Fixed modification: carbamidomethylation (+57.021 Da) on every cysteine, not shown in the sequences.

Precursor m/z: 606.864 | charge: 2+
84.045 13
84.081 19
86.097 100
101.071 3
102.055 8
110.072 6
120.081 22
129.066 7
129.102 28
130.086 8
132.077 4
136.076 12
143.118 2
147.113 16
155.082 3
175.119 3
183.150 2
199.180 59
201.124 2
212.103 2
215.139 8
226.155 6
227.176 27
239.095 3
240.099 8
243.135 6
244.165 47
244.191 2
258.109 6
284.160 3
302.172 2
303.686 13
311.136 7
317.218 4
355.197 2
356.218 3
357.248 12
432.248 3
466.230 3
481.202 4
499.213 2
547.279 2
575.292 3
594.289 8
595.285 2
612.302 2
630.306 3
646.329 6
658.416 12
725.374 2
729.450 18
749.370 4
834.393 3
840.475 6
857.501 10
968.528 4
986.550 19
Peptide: LLEQASTILPK
Certainty: 99%
Lower-ranked matches: none in contention
PTMs: none; Theoretical neutral mass: 1211.7125 Da; Intensity explained: 76%; Protein: Cobalamin-independent methionine synthase II family protein (IGS65_001245, A0AAX1K2Z1); Organism: Streptococcus mutans; Measured neutral mass: 1211.713 Da; Order not fixed by the main ion series: S6-I8
Identified fragments: 86.097 Imm-L/I; 199.180 a2; 244.165 y2; 129.102 y1-H2O; 227.176 b2; 84.081 Imm-K-NH3; 986.550 y9; 729.450 y7; 147.113 y1; 84.045 Imm-E-H2O; 658.416 y6; 357.248 y3; 857.501 y8; 240.099 int(EQ-H2O); 215.139 int(TI); 130.086 y1-NH3; 102.055 Imm-E; 258.109 int(EQ); 840.475 y8-NH3; 226.155 y2-H2O; 243.135 int(LE); 356.218 b3; 101.071 Imm-Q; 284.160 int(STI-H2O); 725.374 b7-H2O; 302.172 int(STI)

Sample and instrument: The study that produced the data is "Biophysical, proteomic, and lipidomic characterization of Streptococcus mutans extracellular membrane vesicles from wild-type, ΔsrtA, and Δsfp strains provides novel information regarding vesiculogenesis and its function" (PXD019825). This one is from Streptococcus mutans serotype C. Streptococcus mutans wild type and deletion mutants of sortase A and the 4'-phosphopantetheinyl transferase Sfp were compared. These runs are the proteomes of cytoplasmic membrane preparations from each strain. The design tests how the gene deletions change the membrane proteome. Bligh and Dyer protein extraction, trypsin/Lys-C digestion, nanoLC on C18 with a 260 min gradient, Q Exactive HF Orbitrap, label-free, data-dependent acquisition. Sample conditions: material: cytoplasmic membrane; medium: Terleckyj defined medium; genotype: wild type. Digest: trypsin. MS used: Q Exactive HF.